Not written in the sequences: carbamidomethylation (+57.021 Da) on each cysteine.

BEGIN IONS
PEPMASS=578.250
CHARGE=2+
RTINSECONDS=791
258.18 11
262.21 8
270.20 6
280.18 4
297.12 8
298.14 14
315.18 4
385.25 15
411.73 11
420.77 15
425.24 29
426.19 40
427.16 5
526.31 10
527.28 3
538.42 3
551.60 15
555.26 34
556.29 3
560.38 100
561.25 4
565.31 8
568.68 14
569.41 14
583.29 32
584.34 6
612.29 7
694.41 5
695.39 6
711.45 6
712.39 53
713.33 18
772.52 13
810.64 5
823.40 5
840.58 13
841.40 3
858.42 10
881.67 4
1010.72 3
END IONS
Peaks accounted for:
  262.21 y2 +DK
  425.24 y3 +Y
  526.31 y4 +T
  583.29 y5 +G
  712.39 y6 +E
  840.58 y7 +Q
  420.77 y7 2+
  565.31 y5-H2O
  694.41 y6-H2O
  695.39 y6-NH3
  823.40 y7-NH3
  411.73 y7-H2O 2+
  298.14 b2-H2O
  426.19 b3-H2O
  555.26 b4-H2O
  612.29 b5-H2O
  569.41 parent-H2O 2+
  527.28 y4 isotope
  584.34 y5 isotope
  841.40 y7 isotope
Peptide matches:
* EWQEGTYDK: almost certain, 99%
Mods: none; Molecular formula: C51H70N12O19; Calculated monoisotopic mass: 1154.4880 Da; Matched intensity: 56%; Source protein: Uncharacterized protein (Tb08.5H5.370, Q57UK0); Position in protein: 120-128; Species: Trypanosoma brucei; Measured neutral mass: 1154.485 Da; Stretches of unproven order: E1-W2, D8-K9

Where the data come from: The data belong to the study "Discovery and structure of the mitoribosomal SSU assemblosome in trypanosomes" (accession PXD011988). Sample species: Trypanosoma brucei brucei TREU927. The sample: strain: TREU927; material: affinity-purified mitoribosomal small subunit assembly intermediate. Digestion enzyme: trypsin. Analysis was carried out on LTQ Orbitrap Elite. Fragment tolerance: 0.5 m/z.